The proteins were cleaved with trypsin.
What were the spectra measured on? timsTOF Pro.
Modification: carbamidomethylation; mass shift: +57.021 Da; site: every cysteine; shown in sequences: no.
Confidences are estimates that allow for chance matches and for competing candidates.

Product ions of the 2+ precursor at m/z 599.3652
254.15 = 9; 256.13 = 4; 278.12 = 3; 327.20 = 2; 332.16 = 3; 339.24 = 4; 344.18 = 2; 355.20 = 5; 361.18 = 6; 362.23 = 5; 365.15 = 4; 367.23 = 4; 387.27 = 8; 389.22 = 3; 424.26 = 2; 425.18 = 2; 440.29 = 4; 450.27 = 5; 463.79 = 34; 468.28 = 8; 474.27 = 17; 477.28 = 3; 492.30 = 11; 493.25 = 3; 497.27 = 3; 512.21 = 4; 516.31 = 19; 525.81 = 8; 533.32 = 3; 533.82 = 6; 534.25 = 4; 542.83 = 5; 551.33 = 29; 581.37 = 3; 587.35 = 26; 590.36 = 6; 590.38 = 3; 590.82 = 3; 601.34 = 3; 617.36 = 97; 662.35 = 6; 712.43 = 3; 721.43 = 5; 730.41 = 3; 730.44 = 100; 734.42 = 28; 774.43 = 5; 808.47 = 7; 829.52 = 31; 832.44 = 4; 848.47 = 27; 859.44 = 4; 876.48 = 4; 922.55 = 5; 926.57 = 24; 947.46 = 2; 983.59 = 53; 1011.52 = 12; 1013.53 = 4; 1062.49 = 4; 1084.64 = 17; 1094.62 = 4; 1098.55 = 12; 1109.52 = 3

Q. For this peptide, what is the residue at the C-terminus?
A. Arginine, symbol R.

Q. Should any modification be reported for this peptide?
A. No, none.

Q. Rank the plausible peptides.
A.
* LTGPVITEIVR, probability 0.99

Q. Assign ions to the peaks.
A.
ion	m/z
y3	387.27
y4	516.31
y5	617.36
y6	730.44
y7	829.52
y8	926.57
y8^2	463.79
y9	983.59
y9^2	492.30
y10	1084.64
y10^2	542.83
b5	468.28
b6	581.37
y6-18	712.43
y10-18^2	533.82
b3-18	254.15
b5-18	450.27
a5	440.29
p-18^2	590.36
internal-TGP	256.13
internal-ITE	344.18
internal-TGPV	355.20
internal-GPVI	367.23

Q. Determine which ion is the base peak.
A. m/z 730.44 is assigned as y6, that is, the last 6 residues (ITEIVR), charge 1+.